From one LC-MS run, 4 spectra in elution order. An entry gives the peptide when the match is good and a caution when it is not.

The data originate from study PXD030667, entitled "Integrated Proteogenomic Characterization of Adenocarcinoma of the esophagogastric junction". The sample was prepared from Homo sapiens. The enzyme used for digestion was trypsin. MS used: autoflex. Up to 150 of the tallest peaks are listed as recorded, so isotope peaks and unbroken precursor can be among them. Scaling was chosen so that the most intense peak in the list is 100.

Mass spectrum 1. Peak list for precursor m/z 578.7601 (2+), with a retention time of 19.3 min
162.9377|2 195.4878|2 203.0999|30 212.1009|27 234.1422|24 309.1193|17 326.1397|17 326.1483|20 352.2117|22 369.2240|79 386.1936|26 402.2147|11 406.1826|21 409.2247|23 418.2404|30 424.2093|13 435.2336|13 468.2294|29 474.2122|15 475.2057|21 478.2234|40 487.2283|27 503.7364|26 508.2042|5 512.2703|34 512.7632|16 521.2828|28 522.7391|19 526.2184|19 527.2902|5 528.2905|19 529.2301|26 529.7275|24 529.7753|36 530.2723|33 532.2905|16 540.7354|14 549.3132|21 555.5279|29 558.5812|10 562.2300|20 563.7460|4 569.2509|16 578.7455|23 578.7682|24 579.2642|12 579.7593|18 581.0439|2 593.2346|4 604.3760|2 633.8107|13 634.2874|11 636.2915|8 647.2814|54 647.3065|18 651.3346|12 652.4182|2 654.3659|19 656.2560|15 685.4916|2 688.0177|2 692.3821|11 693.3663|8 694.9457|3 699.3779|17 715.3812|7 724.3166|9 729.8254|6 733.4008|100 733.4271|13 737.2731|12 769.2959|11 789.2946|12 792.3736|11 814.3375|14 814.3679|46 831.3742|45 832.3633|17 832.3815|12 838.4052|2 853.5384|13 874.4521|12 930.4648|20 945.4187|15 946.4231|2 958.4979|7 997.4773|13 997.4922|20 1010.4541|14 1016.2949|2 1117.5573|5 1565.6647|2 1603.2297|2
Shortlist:
  NPNPSPT[Phospho]PPR - highly likely
PTMs: phosphorylation on T7
Fragment ions: 733.4008 y7-H3PO4; 369.2240 y3; 647.2814 y5; 831.3742 y7; 529.7753 precursor-H3PO4++; 530.2723 precursor-H3PO4++ 13C; 212.1009 b2; 549.3132 y5-H3PO4; 326.1483 b3; 309.1193 b3-NH3; 945.4187 y8; 814.3375 y7-NH3; 832.3815 y7 13C; 946.4231 y8 13C

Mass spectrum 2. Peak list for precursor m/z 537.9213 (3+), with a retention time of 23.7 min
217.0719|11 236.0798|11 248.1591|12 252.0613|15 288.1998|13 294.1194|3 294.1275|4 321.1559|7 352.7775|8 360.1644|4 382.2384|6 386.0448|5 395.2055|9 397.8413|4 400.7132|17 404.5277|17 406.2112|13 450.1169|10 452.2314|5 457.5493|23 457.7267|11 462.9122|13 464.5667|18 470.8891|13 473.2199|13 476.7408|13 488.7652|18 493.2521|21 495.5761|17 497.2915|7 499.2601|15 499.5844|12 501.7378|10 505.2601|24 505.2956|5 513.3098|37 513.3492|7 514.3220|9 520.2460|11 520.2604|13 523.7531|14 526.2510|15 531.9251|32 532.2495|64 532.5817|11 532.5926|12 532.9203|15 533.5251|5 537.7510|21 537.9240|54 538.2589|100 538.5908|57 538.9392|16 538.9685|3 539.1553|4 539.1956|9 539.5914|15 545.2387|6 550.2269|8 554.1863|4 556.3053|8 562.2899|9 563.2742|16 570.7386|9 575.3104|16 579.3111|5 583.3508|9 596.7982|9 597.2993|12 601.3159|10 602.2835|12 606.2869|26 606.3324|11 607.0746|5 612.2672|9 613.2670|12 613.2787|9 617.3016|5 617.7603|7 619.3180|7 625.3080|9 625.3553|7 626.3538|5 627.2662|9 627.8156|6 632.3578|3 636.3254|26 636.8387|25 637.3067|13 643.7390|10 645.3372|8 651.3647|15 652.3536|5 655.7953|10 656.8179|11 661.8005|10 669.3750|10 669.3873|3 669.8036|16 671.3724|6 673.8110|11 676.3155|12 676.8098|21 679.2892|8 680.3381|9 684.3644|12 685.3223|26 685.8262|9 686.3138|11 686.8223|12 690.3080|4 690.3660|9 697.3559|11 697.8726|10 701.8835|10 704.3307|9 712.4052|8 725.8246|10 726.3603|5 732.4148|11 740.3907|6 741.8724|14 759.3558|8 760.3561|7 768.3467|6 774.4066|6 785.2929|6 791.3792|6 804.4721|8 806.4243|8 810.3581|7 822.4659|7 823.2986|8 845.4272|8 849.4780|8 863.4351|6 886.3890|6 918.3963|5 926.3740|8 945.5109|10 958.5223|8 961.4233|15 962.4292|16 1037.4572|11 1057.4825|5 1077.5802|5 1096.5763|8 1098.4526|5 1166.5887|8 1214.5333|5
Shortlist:
  ELGTHLGHSS[Phospho]PQIR - more likely than not
  ELGTHLGHS[Phospho]SPQIR - less likely
The fragments leave the site open.
Fragment ions under the best match: 538.2589 precursor+++ 13C; 532.2495 precursor-NH3+++; 538.5908 precursor+++ 13C2; 537.9240 precursor+++; 513.3098 y4; 531.9251 precursor-H2O+++; 606.2869 y10++; 636.3254 y12-H3PO4++; 685.3223 y12++; 505.2601 precursor-H3PO4+++; 676.8098 y12-NH3++; 488.7652 y9-H3PO4++; 962.4292 y8 13C; 961.4233 y8; 532.9203 precursor-NH3+++ 13C2; 741.8724 y13++; 288.1998 y2; 676.3155 y12-H2O++; 656.8179 y11++; 532.5817 precursor-NH3+++ 13C; 520.2460 b5-H2O; 457.7267 b9-H2O++; 669.3750 y6-H3PO4; 395.2055 internal-LGHS; 690.3660 b7-H2O; 685.8262 y12++ 13C; 806.4243 y7-H3PO4; 550.2269 b10++; 845.4272 b8; 863.4351 y8-H3PO4; 886.3890 y7-H2O; 1057.4825 y9-NH3

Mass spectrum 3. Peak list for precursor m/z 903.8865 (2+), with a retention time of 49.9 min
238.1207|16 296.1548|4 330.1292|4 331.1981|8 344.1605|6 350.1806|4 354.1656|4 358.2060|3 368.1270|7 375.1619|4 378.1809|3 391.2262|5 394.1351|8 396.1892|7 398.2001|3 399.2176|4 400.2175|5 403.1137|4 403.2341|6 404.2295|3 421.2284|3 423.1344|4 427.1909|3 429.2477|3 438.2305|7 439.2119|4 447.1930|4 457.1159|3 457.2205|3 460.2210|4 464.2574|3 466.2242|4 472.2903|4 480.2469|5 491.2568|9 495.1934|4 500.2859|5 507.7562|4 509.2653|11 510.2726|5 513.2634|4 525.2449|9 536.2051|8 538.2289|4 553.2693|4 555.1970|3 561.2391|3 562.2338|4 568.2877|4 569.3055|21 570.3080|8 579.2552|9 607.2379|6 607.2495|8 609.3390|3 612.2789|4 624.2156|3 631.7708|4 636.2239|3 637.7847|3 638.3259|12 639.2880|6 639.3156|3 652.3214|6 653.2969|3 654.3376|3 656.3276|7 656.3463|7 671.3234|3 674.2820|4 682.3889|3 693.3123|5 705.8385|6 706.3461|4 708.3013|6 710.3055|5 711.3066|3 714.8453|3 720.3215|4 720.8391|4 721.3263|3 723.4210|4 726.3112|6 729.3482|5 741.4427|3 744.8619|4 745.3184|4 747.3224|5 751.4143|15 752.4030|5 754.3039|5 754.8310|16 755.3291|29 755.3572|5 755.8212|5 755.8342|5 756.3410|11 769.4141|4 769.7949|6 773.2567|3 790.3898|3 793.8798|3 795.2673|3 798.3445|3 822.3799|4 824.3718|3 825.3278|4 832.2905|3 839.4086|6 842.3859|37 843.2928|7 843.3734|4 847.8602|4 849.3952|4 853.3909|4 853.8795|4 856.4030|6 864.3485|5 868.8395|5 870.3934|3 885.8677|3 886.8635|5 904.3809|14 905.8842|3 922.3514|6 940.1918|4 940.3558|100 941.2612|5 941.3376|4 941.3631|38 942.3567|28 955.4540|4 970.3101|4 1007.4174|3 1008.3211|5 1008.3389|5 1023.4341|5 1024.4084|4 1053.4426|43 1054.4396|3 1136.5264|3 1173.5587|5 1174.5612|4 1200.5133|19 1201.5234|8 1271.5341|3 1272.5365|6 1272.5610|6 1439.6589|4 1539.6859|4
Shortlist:
  LSS[Phospho]PAAFLPAC[Carbamidomethyl]NS[Phospho]PSK - highly likely
  LSS[Phospho]PAAFLPAC[Carbamidomethyl]NSPS[Phospho]K - less likely
The fragments leave the site open.
PTMs: phosphorylation on S3, carbamidomethylation on C11 and phosphorylation on S13
Fragment ions under the best match: 940.3558 y8; 1053.4426 y9; 941.3631 y8 13C; 842.3859 y8-H3PO4; 755.3291 y14-H3PO4++ 13C; 1200.5133 y10; 754.8310 y14-H3PO4++; 509.2653 b6-H3PO4; 579.2552 a6; 331.1981 y3; 607.2495 b6; 536.2051 b5; 1201.5234 y10 13C; 656.3463 b7-H3PO4; 843.2928 y7; 368.1270 b3; 438.2305 b5-H3PO4; 922.3514 y8-H2O; 403.2341 internal-AAFL; 755.8342 y14-H3PO4++ 13C2; 400.2175 y4-H3PO4; 754.3039 b7; 500.2859 internal-PAAFL; 1173.5587 y11-H3PO4; 510.2726 b6-H3PO4 13C; 674.2820 y6-H3PO4; 769.4141 b8-H3PO4; 955.4540 y9-H3PO4; 1439.6589 y13; 1174.5612 y11-H3PO4 13C; 720.3215 y13++; 745.3184 y7-H3PO4; 849.3952 b8-H2O; 798.3445 y15-H3PO4++; 429.2477 internal-AFLP; 1054.4396 y9 13C; 1271.5341 y11; 671.3234 y13-H3PO4++

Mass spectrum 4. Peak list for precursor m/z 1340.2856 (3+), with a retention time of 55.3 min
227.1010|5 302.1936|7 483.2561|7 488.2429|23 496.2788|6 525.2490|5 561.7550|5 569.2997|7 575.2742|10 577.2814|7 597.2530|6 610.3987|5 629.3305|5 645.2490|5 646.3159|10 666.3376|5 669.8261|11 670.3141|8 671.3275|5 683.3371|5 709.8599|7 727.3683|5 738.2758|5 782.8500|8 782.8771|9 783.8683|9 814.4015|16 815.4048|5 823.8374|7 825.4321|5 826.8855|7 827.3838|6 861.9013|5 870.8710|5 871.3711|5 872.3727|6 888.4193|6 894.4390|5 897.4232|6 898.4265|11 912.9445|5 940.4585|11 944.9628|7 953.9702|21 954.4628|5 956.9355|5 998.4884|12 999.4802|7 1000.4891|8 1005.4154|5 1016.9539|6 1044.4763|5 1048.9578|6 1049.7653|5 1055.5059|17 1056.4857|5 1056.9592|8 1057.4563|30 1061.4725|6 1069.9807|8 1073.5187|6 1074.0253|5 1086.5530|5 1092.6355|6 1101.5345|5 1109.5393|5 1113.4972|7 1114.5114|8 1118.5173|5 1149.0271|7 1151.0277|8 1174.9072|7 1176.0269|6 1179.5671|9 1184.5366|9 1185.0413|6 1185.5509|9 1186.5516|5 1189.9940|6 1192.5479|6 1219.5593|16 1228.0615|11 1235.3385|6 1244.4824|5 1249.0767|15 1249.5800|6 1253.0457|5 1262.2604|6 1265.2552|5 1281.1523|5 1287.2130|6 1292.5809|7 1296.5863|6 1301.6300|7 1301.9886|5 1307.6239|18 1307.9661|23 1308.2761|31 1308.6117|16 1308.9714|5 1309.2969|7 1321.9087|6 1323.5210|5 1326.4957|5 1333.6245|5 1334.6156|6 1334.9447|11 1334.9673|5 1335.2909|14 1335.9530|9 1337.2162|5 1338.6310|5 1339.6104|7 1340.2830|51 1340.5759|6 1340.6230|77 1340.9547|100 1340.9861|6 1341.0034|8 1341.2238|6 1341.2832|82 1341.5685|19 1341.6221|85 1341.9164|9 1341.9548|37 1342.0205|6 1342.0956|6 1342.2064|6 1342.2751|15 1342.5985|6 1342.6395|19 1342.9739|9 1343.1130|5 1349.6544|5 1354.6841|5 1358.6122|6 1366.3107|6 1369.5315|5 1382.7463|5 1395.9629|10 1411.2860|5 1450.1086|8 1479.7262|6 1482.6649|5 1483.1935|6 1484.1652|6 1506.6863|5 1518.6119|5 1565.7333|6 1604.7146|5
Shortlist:
  QS[Phospho]HFPETLGPPSASSPESPVLAASPEPWGPSPAASPESR - about even
  QSHFPETLGPPSASS[Phospho]PESPVLAASPEPWGPSPAASPESR - less likely
  QSHFPET[Phospho]LGPPSASSPESPVLAASPEPWGPSPAASPESR - less likely
  QSHFPETLGPPSASSPES[Phospho]PVLAASPEPWGPSPAASPESR - less likely
The fragments leave the site open.
Fragment ions under the best match: 1340.9547 precursor+++ 13C2; 1340.6230 precursor+++ 13C; 1340.2830 precursor+++; 488.2429 y4; 1307.9661 precursor-H3PO4+++ 13C; 953.9702 y19++; 1307.6239 precursor-H3PO4+++; 1055.5059 y11; 814.4015 y8; 1219.5593 b24-NH3++; 998.4884 y10; 669.8261 y13++; 1228.0615 b24++; 1334.9447 precursor-NH3+++ 13C; 575.2742 y5; 646.3159 y6; 782.8771 y15++; 1185.5509 b23++ 13C2; 1184.5366 b23++; 1056.9592 b20++; 944.9628 y19-H2O++; 1113.4972 b21++; 1149.0271 b22++; 897.4232 y18++; 1185.0413 b23++ 13C; 1176.0269 b23-NH3++; 1334.6156 precursor-NH3+++; 888.4193 y18-H2O++; 1482.6649 b28++; 1338.6310 y13; 815.4048 y8 13C; 1086.5530 y22-H2O++; 861.9013 y17++